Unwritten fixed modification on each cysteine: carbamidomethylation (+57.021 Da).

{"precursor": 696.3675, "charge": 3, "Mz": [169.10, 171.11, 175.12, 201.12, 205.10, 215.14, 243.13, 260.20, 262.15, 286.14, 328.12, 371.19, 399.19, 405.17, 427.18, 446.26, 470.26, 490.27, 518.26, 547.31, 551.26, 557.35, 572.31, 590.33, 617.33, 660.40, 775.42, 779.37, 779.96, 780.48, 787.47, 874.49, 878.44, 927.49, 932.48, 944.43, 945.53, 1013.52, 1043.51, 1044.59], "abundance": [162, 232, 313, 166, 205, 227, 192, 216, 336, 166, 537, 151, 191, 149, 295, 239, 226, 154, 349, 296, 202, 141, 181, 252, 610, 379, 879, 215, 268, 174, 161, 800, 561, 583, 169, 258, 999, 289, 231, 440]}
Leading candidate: FGAELVPDDVVAVDLTGEIK
Probability: 99%
Modified residues: none
Elemental formula: C94H151N21O32
Mass error: -1.3 ppm
Bond coverage: 13 of 19
Protein match: Thioredoxin reductase (trxB1, A0ABY3Z495)
Organism: Streptomyces rimosus
Observed mass: 2086.081 Da
Order taken from the database: F1-G2, A3-E4, P7-D9, G17-E18, I19-K20
What each peak is: 171.11 -> VA internal, 205.10 -> b(2), 215.14 -> LT internal, 243.13 -> EL internal, 260.20 -> y(2), 286.14 -> AVD internal, 328.12 -> PDD internal, 371.19 -> GAEL internal, 405.17 -> b(4), 427.18 -> VPDD internal, 446.26 -> y(4), 490.27 -> a(5), 518.26 -> b(5), 547.31 -> y(5), 617.33 -> b(6), 660.40 -> y(6), 775.42 -> y(7), 874.49 -> y(8), 944.43 -> b(9), 945.53 -> y(9), 1043.51 -> b(10), 1044.59 -> y(10)

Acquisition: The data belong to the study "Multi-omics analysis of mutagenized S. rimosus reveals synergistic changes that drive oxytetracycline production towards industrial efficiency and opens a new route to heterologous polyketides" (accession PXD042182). The sample was sourced from Streptomyces rimosus subsp. rimosus. The sample: material: cells. The enzyme used for digestion was trypsin. Acquired on Q Exactive HF. Charge deconvolution was applied to those fragments whose charge was readable.